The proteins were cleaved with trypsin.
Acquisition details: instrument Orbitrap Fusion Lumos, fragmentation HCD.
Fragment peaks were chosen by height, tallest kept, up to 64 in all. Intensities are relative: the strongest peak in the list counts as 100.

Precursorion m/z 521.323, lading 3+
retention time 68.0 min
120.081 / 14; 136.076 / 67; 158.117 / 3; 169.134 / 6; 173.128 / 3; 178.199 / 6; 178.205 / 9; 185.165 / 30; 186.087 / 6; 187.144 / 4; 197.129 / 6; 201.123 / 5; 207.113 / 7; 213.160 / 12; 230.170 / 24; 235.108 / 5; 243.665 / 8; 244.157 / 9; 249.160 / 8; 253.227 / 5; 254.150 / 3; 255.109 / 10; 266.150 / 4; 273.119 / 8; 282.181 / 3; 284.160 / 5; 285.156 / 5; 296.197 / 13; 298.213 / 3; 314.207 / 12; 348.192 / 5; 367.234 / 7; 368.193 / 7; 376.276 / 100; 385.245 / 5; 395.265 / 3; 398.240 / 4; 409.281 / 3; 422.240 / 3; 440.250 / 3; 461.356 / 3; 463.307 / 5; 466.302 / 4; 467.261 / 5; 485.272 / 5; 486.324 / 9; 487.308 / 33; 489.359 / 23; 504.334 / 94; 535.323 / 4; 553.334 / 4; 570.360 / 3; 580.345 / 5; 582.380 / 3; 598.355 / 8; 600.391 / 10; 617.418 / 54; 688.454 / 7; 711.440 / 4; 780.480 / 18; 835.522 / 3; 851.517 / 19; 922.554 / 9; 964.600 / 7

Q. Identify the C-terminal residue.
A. Lysine (K)

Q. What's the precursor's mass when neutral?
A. That works out to 1560.947 Da: (m/z − 1.00728) × 3.

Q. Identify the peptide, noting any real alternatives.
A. LVGQSIIAYLQK(tmt)
Conf.: very high, 99%

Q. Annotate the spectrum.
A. 376.276 (y1), 504.334 (y2), 617.418 (y3), 780.480 (y4), 851.517 (y5), 964.600 (y6), 213.160 (b2), 398.240 (b4), 485.272 (b5), 598.355 (b6), 711.440 (b7), 486.324 (y2-18), 487.308 (y2-17), 244.157 (y2-17^2), 600.391 (y3-17), 467.261 (b5-18), 580.345 (b6-18), 185.165 (a2), 570.360 (a6), 173.128 (int(SI-28)), 186.087 (int(GQ)), 201.123 (int(SI)), 207.113 (int(AY-28)), 235.108 (int(AY)), 255.109 (int(GQS-18)), 273.119 (int(GQS)), 285.156 (int(VGQ)), 296.197 (int(SII-18)), 298.213 (int(IIA)), 314.207 (int(SII)), 348.192 (int(IAY)), 385.245 (int(SIIA)), 136.076 (imm. Y), 230.170 (cleaved tag)